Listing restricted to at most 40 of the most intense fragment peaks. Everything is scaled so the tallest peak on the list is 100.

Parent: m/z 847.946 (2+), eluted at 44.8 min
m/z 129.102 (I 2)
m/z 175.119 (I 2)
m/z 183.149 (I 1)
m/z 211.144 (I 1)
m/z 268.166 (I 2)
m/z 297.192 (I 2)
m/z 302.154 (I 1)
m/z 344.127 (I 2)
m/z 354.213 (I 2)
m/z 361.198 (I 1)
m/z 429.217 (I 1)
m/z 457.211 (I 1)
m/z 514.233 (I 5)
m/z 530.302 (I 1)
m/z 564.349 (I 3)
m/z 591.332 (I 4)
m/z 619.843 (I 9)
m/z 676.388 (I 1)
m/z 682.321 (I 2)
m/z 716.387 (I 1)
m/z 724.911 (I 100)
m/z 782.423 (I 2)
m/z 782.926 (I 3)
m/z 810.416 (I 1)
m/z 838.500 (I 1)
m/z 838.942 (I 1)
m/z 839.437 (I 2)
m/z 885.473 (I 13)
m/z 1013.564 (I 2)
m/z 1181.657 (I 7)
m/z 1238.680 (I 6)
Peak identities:
175.119	y1 +R
361.198	y2 +W
885.473	y6
1013.564	y7 +K
1181.657	y9 +PA
591.332	y9++
1238.680	y10 +G
619.843	y10++
676.388	y11++ +L
724.911	y12++ +P
782.423	y13++ +D
344.127	b3 +MDP
457.211	b4 +L
514.233	b5 +G
682.321	b7 +PA
810.416	b8 +K
429.217	a4
838.942	precursor-H2O++
839.437	precursor-NH3++
183.149	internal PL-CO
211.144	internal PL
268.166	internal PLG
297.192	internal PAK
354.213	internal KPQ
564.349	internal PLGPAK
782.926	y13++ 13C
Best match: MDPLGPAKPQWLWR
P(correct): 99%
Matched intensity: 96% | Backbone bonds with an ion: 9 of 13 | Precursor neutral mass: 1693.877 Da | Order not shown by the fragments: P6-A7, P9-L12

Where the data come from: Recorded for this sample: run type: standard. Which fragmentation method? HCD. Source: synthetic peptides.